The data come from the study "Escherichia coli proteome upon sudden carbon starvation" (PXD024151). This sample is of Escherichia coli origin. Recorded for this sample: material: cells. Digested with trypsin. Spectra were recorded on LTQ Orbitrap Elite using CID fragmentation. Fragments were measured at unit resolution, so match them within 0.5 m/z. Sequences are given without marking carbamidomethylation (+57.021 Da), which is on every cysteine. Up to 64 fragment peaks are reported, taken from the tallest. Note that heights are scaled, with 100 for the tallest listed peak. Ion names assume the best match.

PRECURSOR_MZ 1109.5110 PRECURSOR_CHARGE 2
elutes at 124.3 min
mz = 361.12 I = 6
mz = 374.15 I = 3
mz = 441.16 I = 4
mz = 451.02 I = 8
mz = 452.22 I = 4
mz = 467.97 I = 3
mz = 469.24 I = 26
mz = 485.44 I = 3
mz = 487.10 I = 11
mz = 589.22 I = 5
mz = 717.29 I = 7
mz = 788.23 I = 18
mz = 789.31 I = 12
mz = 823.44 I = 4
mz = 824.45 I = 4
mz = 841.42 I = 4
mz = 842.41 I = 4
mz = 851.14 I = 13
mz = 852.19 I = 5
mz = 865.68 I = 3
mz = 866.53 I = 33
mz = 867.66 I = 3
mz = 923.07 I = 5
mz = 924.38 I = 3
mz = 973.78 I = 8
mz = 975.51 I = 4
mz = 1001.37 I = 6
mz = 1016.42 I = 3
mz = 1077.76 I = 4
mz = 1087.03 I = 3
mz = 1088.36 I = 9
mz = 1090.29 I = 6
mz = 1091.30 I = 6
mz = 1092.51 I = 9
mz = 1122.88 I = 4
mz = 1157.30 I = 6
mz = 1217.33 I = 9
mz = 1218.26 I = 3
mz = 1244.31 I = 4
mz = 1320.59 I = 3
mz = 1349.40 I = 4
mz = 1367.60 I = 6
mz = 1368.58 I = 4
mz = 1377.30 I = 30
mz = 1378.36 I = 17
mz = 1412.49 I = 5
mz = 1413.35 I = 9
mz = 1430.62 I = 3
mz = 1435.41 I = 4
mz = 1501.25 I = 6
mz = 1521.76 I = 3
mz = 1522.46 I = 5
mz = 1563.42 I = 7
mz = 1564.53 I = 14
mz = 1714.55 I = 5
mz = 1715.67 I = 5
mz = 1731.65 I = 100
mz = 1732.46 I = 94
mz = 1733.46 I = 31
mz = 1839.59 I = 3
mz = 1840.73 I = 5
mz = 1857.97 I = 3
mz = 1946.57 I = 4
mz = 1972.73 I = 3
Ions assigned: y3 +DAR (361.12), y5 +EV (589.22), y6 +Q (717.29), y7 +A (788.23), y9 +NW (1088.36), y10 +E (1217.33), y11 +C (1377.30), y12 +W (1563.42), y14 +PA (1731.65), y14 2+ (866.53), y15 2+ +L (923.07), b4 (374.15), b5 +L (487.10), b8 +PAW (841.42), b9 +C (1001.37), b11 +EN (1244.31), b12 +W (1430.62), b17 (1972.73), y14-NH3 (1714.55), b5-H2O (469.24), b8-H2O (823.44), b12-H2O (1412.49), b12-NH3 (1413.35), b16-H2O (1839.59), b16-NH3 (1840.73), y10 13C (1218.26), y11 13C (1378.36), y14-NH3 13C (1715.67), y14 13C (1732.46)
Likeliest peptide: GSQTLPAWCENWAQEVDAR (99%)
Modified residues: only the fixed ones
Chemical formula: C95H140N28O32S
Theoretical neutral mass: 2216.9909 Da
Bond coverage: 12 of 18
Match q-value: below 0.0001
Neutral mass: 2217.007 Da
Residues whose order the peaks leave open: G1-T4, P6-A7, E15-V16, A18-R19